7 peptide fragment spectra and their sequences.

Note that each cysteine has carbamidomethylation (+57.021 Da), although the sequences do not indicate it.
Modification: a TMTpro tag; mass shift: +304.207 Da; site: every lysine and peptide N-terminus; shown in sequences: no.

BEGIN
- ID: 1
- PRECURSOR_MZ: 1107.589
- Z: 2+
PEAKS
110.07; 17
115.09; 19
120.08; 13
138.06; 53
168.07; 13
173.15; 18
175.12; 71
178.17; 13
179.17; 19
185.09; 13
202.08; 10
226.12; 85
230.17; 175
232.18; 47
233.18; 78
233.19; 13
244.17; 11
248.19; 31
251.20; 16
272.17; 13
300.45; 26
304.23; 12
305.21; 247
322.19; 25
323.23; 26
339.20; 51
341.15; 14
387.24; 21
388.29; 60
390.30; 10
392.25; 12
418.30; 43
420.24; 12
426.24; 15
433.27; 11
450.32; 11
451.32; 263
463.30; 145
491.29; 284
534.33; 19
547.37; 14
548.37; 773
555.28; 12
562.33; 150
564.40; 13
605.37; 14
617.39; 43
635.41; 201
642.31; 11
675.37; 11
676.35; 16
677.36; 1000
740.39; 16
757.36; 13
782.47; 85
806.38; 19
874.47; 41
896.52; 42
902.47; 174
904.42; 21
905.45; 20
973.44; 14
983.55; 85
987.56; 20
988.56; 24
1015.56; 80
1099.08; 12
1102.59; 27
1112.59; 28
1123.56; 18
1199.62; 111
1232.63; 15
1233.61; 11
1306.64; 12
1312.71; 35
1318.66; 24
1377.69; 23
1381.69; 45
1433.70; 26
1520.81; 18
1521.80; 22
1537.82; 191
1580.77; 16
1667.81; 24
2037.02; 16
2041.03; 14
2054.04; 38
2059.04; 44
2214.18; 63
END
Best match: WADPQISESNFSPK
P(correct): 99%
Elemental formula: C88[13C]14H154N20[15N]4O30 | Theoretical neutral mass: 2213.1614 Da | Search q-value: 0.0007 | Order taken from the database: P4-Q5
Fragment ions:
- 120.08: F immonium
- 185.09: internal-SP
- 202.08: internal-SN
- 226.12: internal-PQ
- 305.21: tag ion
- 339.20: internal-PQI
- 341.15: internal-DPQ
- 426.24: internal-PQIS
- 451.32: y1
- 463.30: a1
- 491.29: b1
- 534.33: a2
- 548.37: y2
- 555.28: internal-PQISE
- 562.33: b2
- 617.39: y3-H2O
- 635.41: y3
- 642.31: internal-PQISES
- 677.36: b3
- 782.47: y4
- 874.47: a5
- 896.52: y5
- 902.47: b5
- 983.55: y6
- 987.56: a6
- 988.56: a6 isotope
- 1015.56: b6
- 1099.08: prec-NH3 2+
- 1102.59: b7
- 1112.59: y7
- 1199.62: y8
- 1312.71: y9
- 1318.66: b9
- 1537.82: y11
- 2214.18: prec

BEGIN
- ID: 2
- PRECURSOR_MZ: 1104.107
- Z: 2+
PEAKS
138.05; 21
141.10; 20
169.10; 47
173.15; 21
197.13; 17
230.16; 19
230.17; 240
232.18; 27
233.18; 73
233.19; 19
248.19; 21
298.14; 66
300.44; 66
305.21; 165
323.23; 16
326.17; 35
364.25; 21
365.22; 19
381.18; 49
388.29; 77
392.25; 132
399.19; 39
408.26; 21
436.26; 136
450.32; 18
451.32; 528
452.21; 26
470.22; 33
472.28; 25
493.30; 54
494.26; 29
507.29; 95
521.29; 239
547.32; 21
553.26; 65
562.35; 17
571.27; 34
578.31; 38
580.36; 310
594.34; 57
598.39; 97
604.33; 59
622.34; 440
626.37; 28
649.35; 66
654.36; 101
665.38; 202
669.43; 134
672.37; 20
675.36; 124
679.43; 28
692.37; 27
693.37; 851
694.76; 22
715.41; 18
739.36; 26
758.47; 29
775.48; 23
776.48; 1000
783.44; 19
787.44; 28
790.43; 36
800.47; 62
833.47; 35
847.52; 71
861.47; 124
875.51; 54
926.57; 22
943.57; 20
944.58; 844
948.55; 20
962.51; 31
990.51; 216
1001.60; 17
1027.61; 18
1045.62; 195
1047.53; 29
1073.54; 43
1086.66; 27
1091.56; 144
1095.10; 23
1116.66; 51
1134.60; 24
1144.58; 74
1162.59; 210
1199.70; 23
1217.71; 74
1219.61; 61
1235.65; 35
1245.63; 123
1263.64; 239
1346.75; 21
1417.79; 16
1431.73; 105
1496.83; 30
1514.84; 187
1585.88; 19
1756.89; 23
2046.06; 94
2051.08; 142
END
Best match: SETAPAETATPAPVEK
P(correct): 99%
Elemental formula: C84[13C]14H161N19[15N]4O33 | Theoretical neutral mass: 2206.1978 Da | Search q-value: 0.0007 | Order taken from the database: none
Fragment ions:
- 141.10: internal-AP-CO
- 169.10: internal-AP
- 197.13: internal-PV
- 298.14: internal-PAE
- 305.21: tag ion
- 326.17: internal-PVE
- 364.25: a1
- 365.22: internal-PAPV
- 392.25: b1
- 399.19: internal-ETAP
- 451.32: y1
- 470.22: internal-PAETA
- 493.30: a2
- 494.26: internal-PAPVE
- 521.29: b2
- 562.35: y2-H2O
- 571.27: internal-PAETAT
- 580.36: y2
- 594.34: a3
- 604.33: b3-H2O
- 622.34: b3
- 665.38: a4
- 675.36: b4-H2O
- 679.43: y3
- 693.37: b4
- 758.47: y4-H2O
- 776.48: y4
- 790.43: b5
- 833.47: a6
- 847.52: y5
- 861.47: b6
- 926.57: y6-H2O
- 944.58: y6
- 962.51: a7
- 990.51: b7
- 1027.61: y7-H2O
- 1045.62: y7
- 1073.54: b8-H2O
- 1091.56: b8
- 1095.10: prec-H2O 2+
- 1116.66: y8
- 1134.60: a9
- 1144.58: b9-H2O
- 1162.59: b9
- 1199.70: y9-H2O
- 1217.71: y9
- 1235.65: a10
- 1245.63: b10-H2O
- 1263.64: b10
- 1346.75: y10
- 1417.79: y11
- 1431.73: b12
- 1496.83: y12-H2O
- 1514.84: y12
- 1585.88: y13
- 1756.89: b15

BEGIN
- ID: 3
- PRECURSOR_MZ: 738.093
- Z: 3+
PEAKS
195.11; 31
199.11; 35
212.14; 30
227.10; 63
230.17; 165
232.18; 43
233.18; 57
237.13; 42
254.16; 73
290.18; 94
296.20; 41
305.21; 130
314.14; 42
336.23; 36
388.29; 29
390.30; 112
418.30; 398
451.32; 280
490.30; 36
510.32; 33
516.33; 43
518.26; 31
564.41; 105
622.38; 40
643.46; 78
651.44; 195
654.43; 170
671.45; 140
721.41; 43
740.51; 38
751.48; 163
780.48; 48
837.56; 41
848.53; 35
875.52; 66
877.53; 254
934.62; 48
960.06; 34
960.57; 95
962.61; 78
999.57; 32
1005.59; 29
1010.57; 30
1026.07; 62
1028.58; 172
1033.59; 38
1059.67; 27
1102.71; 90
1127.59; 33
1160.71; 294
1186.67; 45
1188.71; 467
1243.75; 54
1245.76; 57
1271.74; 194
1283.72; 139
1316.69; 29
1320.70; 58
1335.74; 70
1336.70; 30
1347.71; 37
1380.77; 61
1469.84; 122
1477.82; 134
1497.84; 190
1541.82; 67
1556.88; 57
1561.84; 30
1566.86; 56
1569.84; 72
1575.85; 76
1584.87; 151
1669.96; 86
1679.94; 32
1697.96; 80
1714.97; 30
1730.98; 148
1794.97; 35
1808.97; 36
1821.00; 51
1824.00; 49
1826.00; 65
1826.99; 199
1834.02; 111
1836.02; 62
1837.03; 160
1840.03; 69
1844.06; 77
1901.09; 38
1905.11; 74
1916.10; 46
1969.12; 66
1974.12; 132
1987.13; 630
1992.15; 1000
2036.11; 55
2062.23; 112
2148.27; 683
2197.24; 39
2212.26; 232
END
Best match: LPRPPPPEM(ox)PESLK
P(correct): 99%
Elemental formula: C88[13C]14H168N20[15N]4O27S | Theoretical neutral mass: 2211.2583 Da | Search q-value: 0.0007 | Order taken from the database: P2-R3
Fragment ions:
- 305.21: tag ion
- 314.14: internal-PES
- 336.23: b3 2+
- 390.30: a1
- 418.30: b1
- 451.32: y1
- 518.26: internal-PPPPE
- 564.41: y2
- 643.46: a3
- 651.44: y3
- 654.43: b3-NH3
- 671.45: b3
- 751.48: b4-NH3
- 780.48: y4
- 848.53: b5-NH3
- 877.53: y5
- 934.62: a6
- 960.57: y6-CH4SO
- 962.61: b6
- 1059.67: b7
- 1160.71: a8
- 1186.67: y8-CH4SO
- 1188.71: b8
- 1271.74: b9-CH4SO
- 1283.72: y9-CH4SO
- 1335.74: b9
- 1347.71: y9
- 1380.77: y10-CH4SO
- 1477.82: y11-CH4SO
- 1497.84: b11-CH4SO
- 1541.82: y11
- 1561.84: b11
- 1584.87: b12-CH4SO
- 1697.96: b13-CH4SO
- 1730.98: y13-CH4SO
- 1794.97: y13
- 2212.26: prec

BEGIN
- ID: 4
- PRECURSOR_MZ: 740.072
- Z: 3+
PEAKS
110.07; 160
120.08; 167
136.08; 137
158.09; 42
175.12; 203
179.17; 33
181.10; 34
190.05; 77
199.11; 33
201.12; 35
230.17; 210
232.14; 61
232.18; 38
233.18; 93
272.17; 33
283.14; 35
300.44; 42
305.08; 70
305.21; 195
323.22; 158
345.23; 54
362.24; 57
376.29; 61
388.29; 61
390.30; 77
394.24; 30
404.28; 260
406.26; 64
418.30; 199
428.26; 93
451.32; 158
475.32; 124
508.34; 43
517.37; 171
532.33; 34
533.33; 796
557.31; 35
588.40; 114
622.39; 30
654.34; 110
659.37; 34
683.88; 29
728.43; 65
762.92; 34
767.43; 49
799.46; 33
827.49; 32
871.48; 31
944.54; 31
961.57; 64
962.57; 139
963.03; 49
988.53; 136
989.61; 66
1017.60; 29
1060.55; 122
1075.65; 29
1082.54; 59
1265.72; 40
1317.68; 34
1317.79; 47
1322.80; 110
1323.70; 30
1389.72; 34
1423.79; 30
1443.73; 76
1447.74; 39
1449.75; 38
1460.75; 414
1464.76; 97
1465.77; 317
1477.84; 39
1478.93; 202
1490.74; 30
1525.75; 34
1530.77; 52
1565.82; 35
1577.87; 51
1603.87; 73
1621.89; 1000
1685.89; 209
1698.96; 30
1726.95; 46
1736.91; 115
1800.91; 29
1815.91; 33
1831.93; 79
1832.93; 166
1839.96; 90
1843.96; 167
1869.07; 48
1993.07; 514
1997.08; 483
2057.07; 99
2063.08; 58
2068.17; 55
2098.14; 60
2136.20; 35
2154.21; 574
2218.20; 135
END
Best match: LDPTGTFEKEM(ox)IGR
P(correct): 99%
Elemental formula: C85[13C]14H162N20[15N]4O30S | Theoretical neutral mass: 2217.1960 Da | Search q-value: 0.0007 | Order taken from the database: P3-K9
Fragment ions:
- 120.08: F immonium
- 158.09: y1-NH3
- 175.12: y1
- 232.14: y2
- 305.21: tag ion
- 345.23: y3
- 390.30: a1
- 418.30: b1
- 428.26: y4-CH4SO
- 533.33: b2
- 557.31: y5-CH4SO
- 799.46: b9 2+
- 871.48: b6-H2O
- 989.61: y6-CH4SO
- 1265.72: y8-CH4SO
- 1423.79: y10-CH4SO
- 1621.89: y12-CH4SO
- 1685.89: y12
- 1698.96: a10
- 1726.95: b10
- 1736.91: y13-CH4SO
- 1800.91: y13
- 2218.20: prec

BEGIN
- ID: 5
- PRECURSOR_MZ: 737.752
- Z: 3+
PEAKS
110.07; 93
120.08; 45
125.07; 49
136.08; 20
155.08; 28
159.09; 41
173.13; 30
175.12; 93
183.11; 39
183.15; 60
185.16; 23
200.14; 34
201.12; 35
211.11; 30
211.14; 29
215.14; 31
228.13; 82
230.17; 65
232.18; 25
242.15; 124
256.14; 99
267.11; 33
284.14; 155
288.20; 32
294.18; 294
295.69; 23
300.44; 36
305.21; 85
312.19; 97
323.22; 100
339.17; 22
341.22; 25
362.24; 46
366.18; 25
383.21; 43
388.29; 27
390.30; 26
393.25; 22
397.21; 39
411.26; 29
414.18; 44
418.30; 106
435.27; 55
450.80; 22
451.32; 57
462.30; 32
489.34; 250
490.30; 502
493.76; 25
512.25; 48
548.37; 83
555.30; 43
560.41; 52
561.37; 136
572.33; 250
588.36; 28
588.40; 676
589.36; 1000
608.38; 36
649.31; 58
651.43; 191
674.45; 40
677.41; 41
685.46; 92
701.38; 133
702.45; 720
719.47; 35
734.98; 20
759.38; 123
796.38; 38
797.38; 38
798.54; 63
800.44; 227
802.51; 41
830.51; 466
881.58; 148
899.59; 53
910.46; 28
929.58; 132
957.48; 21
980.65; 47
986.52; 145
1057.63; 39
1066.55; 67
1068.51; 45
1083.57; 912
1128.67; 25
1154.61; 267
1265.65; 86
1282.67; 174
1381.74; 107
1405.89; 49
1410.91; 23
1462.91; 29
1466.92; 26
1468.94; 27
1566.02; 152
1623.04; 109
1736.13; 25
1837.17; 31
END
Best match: GQVLQVQAPWVEHFIR
P(correct): 99%
Elemental formula: C97[13C]7H160N26[15N]2O25 | Theoretical neutral mass: 2210.2285 Da | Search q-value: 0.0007 | Order taken from the database: none
Fragment ions:
- 110.07: H immonium
- 120.08: F immonium
- 159.09: W immonium
- 175.12: y1
- 200.14: internal-QV-CO
- 228.13: internal-QV
- 242.15: internal-LQ
- 256.14: internal-PW-CO
- 267.11: internal-EH
- 284.14: internal-PW
- 288.20: y2
- 305.21: tag ion
- 341.22: internal-QVL
- 362.24: b1
- 366.18: internal-VEH
- 383.21: internal-PWV
- 414.18: internal-EHF
- 435.27: y3
- 462.30: a2
- 490.30: b2
- 493.76: y7 2+
- 512.25: internal-PWVE
- 555.30: y4-NH3
- 561.37: a3
- 572.33: y4
- 589.36: b3
- 649.31: internal-PWVEH
- 674.45: a4
- 701.38: y5
- 702.45: b4
- 796.38: internal-PWVEHF
- 797.38: internal-PWVEHF isotope
- 800.44: y6
- 802.51: a5
- 830.51: b5
- 929.58: b6
- 986.52: y7
- 1057.63: b7
- 1066.55: y8-NH3
- 1083.57: y8
- 1128.67: b8
- 1154.61: y9
- 1265.65: y10-NH3
- 1282.67: y10
- 1381.74: y11

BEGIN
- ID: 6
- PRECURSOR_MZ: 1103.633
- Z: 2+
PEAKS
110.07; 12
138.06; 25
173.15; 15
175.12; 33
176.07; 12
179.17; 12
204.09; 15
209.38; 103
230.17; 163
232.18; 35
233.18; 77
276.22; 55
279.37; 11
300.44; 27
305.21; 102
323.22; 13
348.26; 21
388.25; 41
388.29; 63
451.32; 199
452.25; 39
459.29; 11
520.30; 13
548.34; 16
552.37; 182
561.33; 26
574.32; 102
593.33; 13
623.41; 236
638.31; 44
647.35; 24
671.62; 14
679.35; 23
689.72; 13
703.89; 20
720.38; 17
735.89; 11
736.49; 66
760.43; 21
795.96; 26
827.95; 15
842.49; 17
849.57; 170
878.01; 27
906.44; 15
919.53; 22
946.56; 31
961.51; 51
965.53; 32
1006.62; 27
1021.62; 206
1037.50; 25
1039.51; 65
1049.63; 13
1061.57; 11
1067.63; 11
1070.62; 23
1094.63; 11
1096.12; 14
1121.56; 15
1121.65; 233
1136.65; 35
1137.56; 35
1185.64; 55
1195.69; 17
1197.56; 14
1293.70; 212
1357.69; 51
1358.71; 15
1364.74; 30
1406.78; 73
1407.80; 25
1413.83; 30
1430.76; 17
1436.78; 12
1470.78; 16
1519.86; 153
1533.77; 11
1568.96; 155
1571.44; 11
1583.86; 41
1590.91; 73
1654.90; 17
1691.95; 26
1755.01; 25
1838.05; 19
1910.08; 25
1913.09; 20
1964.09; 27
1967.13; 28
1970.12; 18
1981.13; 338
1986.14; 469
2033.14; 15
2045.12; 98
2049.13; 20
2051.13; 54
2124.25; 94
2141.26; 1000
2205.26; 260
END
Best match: M(ox)ADKDGDLIATK
P(correct): 99%
Elemental formula: C77[13C]21H167N17[15N]6O30S | Theoretical neutral mass: 2205.2497 Da | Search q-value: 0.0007 | Order taken from the database: G6-D7
Fragment ions:
- 305.21: tag ion
- 451.32: y1
- 452.25: b1
- 459.29: b2-CH4SO
- 552.37: y2
- 574.32: b3-CH4SO
- 623.41: y3
- 638.31: b3
- 679.35: b7 2+
- 720.38: internal-DKDG
- 735.89: b8 2+
- 736.49: y4
- 827.95: b10 2+
- 842.49: y10 2+
- 849.57: y5
- 878.01: y11 2+
- 1006.62: b4-CH4SO
- 1021.62: y7
- 1070.62: b4
- 1094.63: prec-H2O 2+
- 1121.65: b5-CH4SO
- 1136.65: y8
- 1185.64: b5
- 1293.70: b7-CH4SO
- 1357.69: b7
- 1406.78: b8-CH4SO
- 1470.78: b8
- 1519.86: b9-CH4SO
- 1568.96: y9
- 1583.86: b9
- 1590.91: b10-CH4SO
- 1654.90: b10
- 1691.95: b11-CH4SO
- 1755.01: y11

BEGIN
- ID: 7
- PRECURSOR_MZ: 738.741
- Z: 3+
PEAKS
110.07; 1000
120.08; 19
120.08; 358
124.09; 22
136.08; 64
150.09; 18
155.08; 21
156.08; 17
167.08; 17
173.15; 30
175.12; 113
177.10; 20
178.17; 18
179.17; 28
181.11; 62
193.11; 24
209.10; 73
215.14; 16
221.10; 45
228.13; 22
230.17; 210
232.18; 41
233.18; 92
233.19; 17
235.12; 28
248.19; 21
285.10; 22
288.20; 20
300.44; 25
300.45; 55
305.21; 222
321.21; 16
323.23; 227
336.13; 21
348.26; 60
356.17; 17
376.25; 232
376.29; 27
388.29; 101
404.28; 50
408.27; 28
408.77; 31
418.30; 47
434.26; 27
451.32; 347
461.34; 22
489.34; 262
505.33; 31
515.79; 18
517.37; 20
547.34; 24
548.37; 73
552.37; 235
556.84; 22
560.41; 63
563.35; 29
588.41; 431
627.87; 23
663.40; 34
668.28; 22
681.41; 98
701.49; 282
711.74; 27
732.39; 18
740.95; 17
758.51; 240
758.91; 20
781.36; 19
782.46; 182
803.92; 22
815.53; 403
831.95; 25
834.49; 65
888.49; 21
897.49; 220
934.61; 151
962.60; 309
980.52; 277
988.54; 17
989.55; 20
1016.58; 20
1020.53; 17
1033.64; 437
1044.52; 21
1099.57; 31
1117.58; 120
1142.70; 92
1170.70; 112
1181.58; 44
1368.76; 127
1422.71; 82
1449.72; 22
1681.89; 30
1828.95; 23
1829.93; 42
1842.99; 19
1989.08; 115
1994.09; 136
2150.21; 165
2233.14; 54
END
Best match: ALVLGGFAHM(ox)DTETK
P(correct): 99%
Elemental formula: C86[13C]14H162N20[15N]4O29S | Theoretical neutral mass: 2213.2011 Da | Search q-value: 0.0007 | Order taken from the database: none
Fragment ions:
- 110.07: H immonium
- 120.08: F immonium
- 181.11: internal-AH-CO
- 209.10: internal-AH
- 228.13: internal-LGG
- 285.10: internal-HM(ox)
- 305.21: tag ion
- 348.26: a1
- 356.17: internal-FAH
- 376.25: b1
- 451.32: y1
- 461.34: a2
- 489.34: b2
- 552.37: y2
- 560.41: a3
- 588.41: b3
- 663.40: y3-H2O
- 681.41: y3
- 701.49: b4
- 758.51: b5
- 782.46: y4
- 815.53: b6
- 897.49: y5
- 934.61: a7
- 962.60: b7
- 980.52: y6-CH4SO
- 1033.64: b8
- 1044.52: y6
- 1117.58: y7-CH4SO
- 1142.70: a9
- 1170.70: b9
- 1181.58: y7
- 1368.76: b11-CH4SO

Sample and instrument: The specimen is from Homo sapiens. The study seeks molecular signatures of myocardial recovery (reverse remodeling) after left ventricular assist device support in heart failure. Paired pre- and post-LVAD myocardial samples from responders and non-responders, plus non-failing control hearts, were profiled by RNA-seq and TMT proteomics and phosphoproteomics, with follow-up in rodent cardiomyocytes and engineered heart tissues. Heart tissue reduced/alkylated (TCEP, chloroacetamide), SP3 Lys-C/trypsin digestion, TiO2 then Fe-NTA phosphopeptide enrichment, TMTpro labelling, high-pH reversed-phase fractionation into 12 fractions, nanoLC C18 on Q Exactive HF-X, DDA top15 HCD. Protease for the digest: trypsin. Instrument for these spectra: Q Exactive HF-X. The software merged each recognised isotope cluster into one peak at charge 1.